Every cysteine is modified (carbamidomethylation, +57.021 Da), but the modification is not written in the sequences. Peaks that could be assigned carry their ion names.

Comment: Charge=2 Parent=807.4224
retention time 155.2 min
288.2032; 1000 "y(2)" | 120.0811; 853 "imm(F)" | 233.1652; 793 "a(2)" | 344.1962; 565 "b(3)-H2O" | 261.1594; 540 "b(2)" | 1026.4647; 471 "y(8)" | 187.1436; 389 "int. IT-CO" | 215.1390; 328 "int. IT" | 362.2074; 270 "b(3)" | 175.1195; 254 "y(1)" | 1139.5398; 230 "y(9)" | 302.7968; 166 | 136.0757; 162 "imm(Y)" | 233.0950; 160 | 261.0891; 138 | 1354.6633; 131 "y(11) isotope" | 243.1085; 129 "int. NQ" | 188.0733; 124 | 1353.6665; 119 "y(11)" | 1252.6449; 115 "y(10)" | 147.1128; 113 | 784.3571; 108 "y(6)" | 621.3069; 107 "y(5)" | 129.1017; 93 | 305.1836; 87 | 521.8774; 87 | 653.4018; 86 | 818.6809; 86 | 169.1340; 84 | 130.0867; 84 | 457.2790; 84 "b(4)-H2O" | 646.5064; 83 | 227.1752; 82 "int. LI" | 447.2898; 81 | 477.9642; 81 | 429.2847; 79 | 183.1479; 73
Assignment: FITLINQYMSDLR
Estimated probability: 99%
Mods: none
Chemical formula: C73H116N18O21S
Theoretical neutral mass: 1612.8283 Da
Mass error: +1.2 ppm
Share of listed intensity explained: 80%
Backbone bonds with an ion: 8 of 12
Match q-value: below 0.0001
Measured neutral mass: 1612.830 Da
Order not shown by the fragments: F1-I2, N6-Q7, M9-D11

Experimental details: The study's record names Candida albicans and Proteus mirabilis HI4320. Recorded for this sample: strain: HI4320; medium: KBM cell culture medium; treatment: none (unconditioned medium); time: 5 h. The proteins had been digested by trypsin. Spectra from Q Exactive HF.